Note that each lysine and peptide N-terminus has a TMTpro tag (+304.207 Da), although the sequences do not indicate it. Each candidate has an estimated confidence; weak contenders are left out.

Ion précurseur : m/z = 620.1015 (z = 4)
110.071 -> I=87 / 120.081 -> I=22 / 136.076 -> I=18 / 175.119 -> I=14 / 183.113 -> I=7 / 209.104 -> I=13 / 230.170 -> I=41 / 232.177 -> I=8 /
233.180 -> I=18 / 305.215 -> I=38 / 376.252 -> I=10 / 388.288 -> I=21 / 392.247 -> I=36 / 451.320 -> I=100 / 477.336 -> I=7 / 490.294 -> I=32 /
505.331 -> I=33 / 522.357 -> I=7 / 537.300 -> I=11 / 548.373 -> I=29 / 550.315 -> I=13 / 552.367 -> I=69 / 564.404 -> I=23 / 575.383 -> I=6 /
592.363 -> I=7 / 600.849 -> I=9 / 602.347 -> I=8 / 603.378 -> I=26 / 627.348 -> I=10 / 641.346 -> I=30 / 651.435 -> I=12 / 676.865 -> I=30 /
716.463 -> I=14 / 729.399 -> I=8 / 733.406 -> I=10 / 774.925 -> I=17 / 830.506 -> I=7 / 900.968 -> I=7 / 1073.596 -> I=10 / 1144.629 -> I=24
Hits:
1. TGSMSKQELDDILK | about even, 60%
2. SGSMTKQELDDILK | less likely, 25%
The fragments do not clearly separate these candidates.
Neutral mass: 2476.377 Da
What each peak is, assuming the first: [(305.215, "whole tag"), (451.320, "y1"), (550.315, "b3"), (564.404, "y2"), (600.849, "b6++"), (729.399, "b8++"), (900.968, "b11++")]
Probable second peptide in the scan: ANLLNNEAHAITMQVTK/4 at m/z 619.85, with b2 490.294, y2 552.367, b3 603.378, y3 651.435, b4 716.463, b5 830.506, b7 1073.596, b8 1144.629

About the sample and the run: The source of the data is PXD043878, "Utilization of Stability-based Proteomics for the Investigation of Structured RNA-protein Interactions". The sample analysed here came from Homo sapiens. Experimental condition: strain: LNCaP; material: nuclear lysate. The digestion used trypsin. Precursors were fragmented using HCD; instrument: Orbitrap Exploris 480.